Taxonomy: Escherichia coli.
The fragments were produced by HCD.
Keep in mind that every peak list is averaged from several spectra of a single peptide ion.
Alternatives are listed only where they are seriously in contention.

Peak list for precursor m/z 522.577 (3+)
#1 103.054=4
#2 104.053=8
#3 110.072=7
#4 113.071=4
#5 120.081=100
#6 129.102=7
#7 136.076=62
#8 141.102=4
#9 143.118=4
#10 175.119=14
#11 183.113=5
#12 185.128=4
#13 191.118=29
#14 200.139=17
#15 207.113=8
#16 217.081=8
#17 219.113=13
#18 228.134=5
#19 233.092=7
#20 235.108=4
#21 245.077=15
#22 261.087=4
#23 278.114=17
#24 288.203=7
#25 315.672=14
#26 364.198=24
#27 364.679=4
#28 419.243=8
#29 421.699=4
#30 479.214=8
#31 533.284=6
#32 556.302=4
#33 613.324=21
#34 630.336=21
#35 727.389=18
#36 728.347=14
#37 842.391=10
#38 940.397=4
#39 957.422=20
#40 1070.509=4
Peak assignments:
| m/z | ion |
|---|---|
| 175.119 | y1 |
| 288.203 | y2 |
| 419.243 | y3 |
| 556.302 | y4 |
| 613.324 | y5 |
| 728.347 | y6 |
| 364.679 | y6++ |
| 842.391 | y7 |
| 421.699 | y7++ |
| 957.422 | y8 |
| 479.214 | y8++ |
| 1070.509 | y9 |
| 219.113 | b2 |
| 940.397 | y8-NH3 |
| 191.118 | a2 |
| 200.139 | internal NI-CO |
| 207.113 | internal AY-CO |
| 228.134 | internal NI |
| 235.108 | internal AY |
| 278.114 | internal YN |
| 104.053 | imm(M) |
| 110.072 | imm(H) |
| 120.081 | imm(F) |
| 136.076 | imm(Y) |
Putative peptide: FAYNIN[Deamidated]NN[Deamidated]GHMLR - 90% or FAYNINN[Deamidated]N[Deamidated]GHMLR - 5%
Mods: deamidation on N6 and deamidation on N8; Molecular formula: C68H100N20O21S; Cleavages seen: 10 of 12; Source protein: Maltoporin (lamB, P02943); Position in protein: 284-296